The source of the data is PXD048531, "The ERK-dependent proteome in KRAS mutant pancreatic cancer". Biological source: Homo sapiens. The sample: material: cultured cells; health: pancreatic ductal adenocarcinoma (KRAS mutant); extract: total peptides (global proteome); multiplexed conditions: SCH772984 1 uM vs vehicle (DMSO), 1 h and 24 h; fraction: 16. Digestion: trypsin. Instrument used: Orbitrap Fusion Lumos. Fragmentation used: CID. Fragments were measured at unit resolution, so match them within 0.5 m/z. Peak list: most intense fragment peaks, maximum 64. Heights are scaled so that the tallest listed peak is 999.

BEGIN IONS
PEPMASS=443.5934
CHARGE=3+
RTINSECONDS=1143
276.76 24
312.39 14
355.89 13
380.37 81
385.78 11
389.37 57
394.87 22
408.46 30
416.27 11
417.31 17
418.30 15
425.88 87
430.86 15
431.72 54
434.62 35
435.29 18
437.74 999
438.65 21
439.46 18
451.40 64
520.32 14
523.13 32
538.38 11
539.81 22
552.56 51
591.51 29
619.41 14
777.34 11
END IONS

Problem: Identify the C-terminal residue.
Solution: K, that is, lysine.

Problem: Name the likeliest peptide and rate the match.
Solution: [+304.2071]-NEASATK[+304.2071]
Certainty: good, 90%
Next best: -

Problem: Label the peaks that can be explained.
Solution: 451.40 is y1, 552.56 is y2, 276.76 is y2²⁺, 389.37 is b5²⁺, 380.37 is b5-H2O²⁺, 591.51 is a3, 437.74 is p-H2O³⁺